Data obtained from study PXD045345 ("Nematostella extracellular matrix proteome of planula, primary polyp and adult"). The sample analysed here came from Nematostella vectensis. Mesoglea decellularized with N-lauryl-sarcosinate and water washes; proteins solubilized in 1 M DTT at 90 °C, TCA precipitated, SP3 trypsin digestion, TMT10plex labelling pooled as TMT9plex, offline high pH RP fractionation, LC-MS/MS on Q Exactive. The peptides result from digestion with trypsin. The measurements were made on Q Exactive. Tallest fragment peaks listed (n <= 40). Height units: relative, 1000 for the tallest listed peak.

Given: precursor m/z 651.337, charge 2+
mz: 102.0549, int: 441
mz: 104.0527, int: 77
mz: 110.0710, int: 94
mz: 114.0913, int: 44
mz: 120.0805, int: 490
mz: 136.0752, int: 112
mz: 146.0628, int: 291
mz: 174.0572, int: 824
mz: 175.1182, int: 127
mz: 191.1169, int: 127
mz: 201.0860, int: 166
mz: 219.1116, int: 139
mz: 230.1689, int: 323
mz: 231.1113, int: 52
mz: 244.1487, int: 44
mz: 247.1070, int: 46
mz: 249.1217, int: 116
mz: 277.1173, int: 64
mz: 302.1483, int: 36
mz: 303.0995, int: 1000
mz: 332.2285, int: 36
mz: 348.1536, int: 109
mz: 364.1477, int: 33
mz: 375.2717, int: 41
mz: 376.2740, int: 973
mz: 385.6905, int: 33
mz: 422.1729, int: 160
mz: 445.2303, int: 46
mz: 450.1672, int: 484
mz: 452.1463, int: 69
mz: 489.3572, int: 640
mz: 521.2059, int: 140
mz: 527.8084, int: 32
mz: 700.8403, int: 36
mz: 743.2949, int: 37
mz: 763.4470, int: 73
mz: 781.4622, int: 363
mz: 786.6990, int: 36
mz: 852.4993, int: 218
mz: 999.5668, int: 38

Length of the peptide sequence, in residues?
8 residues in total.

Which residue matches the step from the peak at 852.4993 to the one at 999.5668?
Spacing 147.0675 -> phenylalanine (F), residue mass 147.0684.

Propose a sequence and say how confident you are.
(+42.01)-MEFAEYIK(+229.16) - high, 99%

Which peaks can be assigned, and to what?
b2: 303.0995
y1: 376.2740
b1: 174.0572
y2: 489.3572
immonium F: 120.0805
b3: 450.1672
immonium E: 102.0549
y4: 781.4622
tag ion: 230.1689
a1: 146.0628
y5: 852.4993
int AE: 201.0860
a3: 422.1729
b4: 521.2059
int FA: 219.1116
int FA-CO: 191.1169
int EF-CO: 249.1217
immonium Y: 136.0752
int EFA: 348.1536
immonium M: 104.0527
y4-H2O: 763.4470
int EF: 277.1173
y6: 999.5668
int AEY: 364.1477

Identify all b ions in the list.
b1, b2, b3 and b4.